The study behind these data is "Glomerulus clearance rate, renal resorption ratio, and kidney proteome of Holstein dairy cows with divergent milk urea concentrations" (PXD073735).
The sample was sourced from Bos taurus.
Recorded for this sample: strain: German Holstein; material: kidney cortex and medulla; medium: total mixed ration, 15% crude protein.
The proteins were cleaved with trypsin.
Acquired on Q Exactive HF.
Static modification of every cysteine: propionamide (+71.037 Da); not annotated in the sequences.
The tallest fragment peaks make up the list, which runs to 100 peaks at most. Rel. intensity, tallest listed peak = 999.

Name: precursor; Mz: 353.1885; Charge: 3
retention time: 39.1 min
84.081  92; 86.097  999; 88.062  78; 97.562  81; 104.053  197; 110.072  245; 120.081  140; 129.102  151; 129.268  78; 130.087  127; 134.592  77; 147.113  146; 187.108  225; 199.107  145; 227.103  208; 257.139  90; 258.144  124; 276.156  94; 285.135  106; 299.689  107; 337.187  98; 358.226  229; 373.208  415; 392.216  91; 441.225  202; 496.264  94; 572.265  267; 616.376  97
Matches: {"HFVGMLPEK": "99%"}
Mods: none
Molecular formula: C49H76N12O12S
Precursor mass error: +1.0 ppm
Cleavages seen: 6 of 8
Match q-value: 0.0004
Taxon: Bos taurus
Neutral mass: 1056.544 Da
Residues whose order the peaks leave open: H1-F2, V3-G4
Marked peaks: imm L/I at 86.097; y3 at 373.208; b5 at 572.265; imm H at 110.072; y3^2+ at 187.108; int PE at 227.103; b4 at 441.225; imm M at 104.053; y1-18 at 129.102; y1 at 147.113; int PE-28 at 199.107; imm F at 120.081; y1-17 at 130.087; y2-18 at 258.144; b2 at 285.135; y2 at 276.156; imm K-17 at 84.081; a2 at 257.139